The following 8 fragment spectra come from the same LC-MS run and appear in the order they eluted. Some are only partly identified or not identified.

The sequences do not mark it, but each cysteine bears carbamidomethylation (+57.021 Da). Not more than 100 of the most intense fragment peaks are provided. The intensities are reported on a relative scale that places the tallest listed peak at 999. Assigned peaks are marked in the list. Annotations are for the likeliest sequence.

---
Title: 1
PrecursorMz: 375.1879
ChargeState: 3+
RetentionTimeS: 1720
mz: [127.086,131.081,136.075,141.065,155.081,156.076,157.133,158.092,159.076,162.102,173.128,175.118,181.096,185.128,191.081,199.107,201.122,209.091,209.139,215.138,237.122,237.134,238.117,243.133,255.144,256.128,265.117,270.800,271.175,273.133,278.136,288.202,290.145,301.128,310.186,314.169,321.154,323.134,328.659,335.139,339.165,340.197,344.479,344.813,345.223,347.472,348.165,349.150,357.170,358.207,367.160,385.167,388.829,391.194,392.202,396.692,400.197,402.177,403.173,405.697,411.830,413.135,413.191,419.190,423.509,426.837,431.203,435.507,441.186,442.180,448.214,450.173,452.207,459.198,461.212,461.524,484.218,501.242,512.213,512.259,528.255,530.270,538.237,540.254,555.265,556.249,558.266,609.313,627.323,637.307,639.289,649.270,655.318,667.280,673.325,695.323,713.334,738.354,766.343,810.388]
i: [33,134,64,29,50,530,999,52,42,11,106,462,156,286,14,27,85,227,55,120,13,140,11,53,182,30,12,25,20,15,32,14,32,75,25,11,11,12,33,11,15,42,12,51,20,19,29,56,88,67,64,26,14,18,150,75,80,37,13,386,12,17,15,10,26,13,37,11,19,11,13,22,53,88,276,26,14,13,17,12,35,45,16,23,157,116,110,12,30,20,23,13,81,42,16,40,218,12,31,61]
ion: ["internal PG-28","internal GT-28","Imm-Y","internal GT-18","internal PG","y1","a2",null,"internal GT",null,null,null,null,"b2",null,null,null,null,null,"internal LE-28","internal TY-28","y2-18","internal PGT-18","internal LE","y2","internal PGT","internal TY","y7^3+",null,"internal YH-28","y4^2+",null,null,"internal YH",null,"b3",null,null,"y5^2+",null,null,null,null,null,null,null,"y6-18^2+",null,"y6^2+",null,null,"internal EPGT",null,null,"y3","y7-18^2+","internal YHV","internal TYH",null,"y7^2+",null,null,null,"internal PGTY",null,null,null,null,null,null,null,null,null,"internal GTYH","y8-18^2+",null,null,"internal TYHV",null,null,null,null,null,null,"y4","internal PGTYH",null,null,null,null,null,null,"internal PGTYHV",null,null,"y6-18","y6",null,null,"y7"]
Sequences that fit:
  ALEPGTYHVH | confident, 99%
Stretches of unproven order: A1-L2

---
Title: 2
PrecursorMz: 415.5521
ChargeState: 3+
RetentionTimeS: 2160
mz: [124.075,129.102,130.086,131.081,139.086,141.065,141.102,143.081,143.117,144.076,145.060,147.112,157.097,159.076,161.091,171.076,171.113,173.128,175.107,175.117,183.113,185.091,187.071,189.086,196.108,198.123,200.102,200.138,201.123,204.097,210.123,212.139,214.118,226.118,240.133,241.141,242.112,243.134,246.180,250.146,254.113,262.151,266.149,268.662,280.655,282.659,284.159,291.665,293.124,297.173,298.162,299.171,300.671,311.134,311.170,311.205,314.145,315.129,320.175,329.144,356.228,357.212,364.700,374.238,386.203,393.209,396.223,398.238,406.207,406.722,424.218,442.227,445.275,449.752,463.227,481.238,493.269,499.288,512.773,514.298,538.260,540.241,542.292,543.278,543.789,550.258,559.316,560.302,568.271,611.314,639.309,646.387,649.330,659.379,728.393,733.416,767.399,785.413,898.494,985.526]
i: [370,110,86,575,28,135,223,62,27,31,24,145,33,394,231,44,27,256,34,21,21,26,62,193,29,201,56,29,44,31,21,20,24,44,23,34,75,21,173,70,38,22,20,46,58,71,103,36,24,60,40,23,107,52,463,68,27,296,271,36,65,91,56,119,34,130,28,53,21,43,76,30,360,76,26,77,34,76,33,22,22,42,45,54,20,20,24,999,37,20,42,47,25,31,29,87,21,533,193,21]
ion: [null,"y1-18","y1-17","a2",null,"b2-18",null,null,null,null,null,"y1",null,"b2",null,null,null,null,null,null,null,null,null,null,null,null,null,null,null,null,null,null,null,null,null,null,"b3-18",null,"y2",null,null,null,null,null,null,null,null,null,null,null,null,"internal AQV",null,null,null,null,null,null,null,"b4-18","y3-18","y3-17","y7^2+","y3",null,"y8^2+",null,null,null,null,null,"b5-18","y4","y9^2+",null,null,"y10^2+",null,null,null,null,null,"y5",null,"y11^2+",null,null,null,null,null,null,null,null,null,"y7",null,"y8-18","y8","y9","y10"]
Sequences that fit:
  GTTSLGSVN(-nh3)AQVK | tentative, 55%
  other | tentative, 45%

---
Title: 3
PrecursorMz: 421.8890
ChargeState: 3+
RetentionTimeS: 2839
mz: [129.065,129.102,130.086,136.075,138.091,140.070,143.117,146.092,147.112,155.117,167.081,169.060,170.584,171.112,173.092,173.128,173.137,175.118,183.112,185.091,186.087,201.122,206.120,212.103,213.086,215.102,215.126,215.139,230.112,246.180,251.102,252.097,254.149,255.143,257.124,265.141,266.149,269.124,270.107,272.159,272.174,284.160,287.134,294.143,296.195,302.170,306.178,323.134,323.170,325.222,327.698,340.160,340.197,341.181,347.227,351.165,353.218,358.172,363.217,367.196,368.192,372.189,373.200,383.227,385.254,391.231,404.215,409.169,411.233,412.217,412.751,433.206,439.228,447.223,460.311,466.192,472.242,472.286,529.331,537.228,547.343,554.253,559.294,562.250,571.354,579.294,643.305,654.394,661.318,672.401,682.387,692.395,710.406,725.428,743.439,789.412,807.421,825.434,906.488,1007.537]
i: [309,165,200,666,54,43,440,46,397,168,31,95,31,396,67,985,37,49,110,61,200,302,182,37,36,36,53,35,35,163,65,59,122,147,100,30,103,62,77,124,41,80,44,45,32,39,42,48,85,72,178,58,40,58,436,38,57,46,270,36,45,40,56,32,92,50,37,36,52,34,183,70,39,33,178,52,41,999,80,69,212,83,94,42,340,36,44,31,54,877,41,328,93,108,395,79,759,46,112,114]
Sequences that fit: no peptide assigned

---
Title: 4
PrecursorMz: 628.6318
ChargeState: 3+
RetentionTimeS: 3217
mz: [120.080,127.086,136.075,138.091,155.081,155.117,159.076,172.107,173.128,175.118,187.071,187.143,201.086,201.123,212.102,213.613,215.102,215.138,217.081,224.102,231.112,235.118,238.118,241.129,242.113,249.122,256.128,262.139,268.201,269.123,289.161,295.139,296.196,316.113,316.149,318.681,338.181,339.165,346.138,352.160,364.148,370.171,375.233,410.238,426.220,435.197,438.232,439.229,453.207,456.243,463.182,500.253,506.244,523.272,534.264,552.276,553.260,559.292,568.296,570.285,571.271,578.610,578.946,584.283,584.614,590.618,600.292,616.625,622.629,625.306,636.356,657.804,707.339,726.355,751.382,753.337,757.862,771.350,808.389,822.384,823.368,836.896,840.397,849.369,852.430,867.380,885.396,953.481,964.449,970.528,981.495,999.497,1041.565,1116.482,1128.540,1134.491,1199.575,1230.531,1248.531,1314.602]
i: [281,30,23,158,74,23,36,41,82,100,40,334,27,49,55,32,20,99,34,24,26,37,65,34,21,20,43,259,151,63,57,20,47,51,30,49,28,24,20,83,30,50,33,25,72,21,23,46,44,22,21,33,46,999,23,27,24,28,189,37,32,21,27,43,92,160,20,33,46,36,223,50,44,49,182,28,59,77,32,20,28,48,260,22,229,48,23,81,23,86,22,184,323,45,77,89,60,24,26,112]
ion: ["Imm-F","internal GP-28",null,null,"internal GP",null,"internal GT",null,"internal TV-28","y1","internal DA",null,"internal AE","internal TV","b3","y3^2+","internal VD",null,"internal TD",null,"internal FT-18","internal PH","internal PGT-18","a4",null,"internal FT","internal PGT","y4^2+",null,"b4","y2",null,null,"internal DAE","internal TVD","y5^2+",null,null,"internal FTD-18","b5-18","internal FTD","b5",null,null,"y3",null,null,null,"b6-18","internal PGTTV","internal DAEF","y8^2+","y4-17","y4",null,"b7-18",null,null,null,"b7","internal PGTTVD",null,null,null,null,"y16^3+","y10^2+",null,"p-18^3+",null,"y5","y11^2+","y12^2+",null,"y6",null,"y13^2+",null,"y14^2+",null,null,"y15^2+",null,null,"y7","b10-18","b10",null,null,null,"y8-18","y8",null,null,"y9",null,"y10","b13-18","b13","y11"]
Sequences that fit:
  GGPGTTVDAEFTDIPHNR | confident, 99%
Stretches of unproven order: none

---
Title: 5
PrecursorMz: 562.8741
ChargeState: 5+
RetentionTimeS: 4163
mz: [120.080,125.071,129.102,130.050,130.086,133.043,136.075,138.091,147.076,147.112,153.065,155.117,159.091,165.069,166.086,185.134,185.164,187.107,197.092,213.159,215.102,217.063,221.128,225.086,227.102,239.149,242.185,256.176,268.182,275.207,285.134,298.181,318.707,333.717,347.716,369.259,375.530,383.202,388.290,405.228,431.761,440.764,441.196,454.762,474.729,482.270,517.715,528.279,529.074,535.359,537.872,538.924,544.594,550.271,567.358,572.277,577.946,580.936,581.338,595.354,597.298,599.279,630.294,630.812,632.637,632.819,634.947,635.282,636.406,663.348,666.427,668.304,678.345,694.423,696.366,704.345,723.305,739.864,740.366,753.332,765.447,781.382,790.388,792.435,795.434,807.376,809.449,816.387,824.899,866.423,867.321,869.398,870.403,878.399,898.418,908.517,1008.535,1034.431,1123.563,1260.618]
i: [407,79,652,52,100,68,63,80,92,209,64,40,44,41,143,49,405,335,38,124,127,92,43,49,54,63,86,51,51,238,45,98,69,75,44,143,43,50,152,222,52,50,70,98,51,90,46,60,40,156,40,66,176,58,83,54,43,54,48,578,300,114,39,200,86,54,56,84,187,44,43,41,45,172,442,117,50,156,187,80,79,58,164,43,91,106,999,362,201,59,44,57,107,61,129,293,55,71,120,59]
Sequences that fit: unidentified

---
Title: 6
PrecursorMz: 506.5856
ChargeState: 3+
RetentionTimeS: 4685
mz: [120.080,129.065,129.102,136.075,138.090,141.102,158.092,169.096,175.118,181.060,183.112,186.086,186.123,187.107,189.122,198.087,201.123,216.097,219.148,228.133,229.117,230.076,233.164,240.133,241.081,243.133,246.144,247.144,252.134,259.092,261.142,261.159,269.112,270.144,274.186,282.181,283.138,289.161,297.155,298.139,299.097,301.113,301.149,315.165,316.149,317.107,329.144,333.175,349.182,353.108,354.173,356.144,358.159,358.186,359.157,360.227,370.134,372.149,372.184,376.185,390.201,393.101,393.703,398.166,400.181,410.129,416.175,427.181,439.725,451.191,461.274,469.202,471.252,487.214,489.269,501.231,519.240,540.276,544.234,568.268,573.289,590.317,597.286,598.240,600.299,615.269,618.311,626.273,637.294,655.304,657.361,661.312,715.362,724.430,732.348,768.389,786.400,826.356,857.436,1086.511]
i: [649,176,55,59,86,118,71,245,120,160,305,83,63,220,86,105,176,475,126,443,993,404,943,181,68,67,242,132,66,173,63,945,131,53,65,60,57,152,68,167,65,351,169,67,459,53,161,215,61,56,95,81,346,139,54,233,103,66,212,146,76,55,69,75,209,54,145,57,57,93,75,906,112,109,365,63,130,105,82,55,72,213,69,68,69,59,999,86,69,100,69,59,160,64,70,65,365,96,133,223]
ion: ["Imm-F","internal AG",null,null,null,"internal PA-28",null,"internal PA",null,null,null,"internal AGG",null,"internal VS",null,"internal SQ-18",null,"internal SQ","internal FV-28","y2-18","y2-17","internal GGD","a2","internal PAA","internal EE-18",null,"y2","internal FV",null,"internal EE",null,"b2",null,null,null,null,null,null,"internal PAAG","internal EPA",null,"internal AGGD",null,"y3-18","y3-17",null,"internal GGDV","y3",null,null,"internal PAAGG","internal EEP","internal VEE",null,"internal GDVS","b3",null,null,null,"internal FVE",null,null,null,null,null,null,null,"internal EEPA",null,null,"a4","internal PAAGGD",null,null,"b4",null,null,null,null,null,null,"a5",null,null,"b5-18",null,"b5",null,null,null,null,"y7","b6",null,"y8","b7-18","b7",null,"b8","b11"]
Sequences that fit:
  LFVEEPAAGGDVSQV | confident, 99%
Stretches of unproven order: L1-F2, G9-D11, Q14-V15

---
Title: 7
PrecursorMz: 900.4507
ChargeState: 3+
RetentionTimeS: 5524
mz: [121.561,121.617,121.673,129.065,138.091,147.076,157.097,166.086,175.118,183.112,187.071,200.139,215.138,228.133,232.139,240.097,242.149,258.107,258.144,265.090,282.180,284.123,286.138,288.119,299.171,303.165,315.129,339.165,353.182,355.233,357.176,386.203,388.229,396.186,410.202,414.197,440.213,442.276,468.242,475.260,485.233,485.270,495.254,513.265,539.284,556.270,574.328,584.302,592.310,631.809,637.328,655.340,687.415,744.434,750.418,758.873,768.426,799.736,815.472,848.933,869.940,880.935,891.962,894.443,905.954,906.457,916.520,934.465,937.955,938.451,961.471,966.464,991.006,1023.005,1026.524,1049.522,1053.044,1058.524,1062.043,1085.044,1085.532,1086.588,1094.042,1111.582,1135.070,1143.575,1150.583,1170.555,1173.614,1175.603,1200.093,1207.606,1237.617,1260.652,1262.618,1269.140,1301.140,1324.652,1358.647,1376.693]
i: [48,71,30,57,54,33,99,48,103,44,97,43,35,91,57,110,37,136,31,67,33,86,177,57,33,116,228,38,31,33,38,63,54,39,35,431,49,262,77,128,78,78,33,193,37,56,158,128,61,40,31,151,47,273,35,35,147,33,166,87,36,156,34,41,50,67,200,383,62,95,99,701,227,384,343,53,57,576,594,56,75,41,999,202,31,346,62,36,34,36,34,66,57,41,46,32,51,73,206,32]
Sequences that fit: unassigned

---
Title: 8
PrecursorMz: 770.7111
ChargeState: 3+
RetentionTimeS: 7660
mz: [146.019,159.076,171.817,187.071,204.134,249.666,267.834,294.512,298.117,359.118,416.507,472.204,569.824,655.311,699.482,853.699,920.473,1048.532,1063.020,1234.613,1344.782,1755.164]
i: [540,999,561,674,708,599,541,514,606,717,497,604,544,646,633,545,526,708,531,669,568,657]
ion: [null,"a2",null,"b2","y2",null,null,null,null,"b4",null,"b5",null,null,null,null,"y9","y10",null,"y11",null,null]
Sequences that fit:
  DADGITVYLQWQQSTLTAN(deam)GK | fairly confident, 85%
  other | doubtful, 15%
Stretches of unproven order: D1-A2, D3-G4, T6-Q10, Q13-N19, G20-K21

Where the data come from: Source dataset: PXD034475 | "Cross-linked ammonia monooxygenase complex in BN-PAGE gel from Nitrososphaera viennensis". Species: Nitrososphaera viennensis EN76. Sample conditions: strain: EN76; material: membrane protein complex (ammonia monooxygenase band); treatment: DSSO cross-linking; medium: freshwater medium with ammonium chloride and pyruvate, continuous culture; extract: DDM membrane extract, BN-PAGE band 7. Proteolysis: trypsin. The fragmentation method was HCD, and the measurements were made on Q Exactive HF.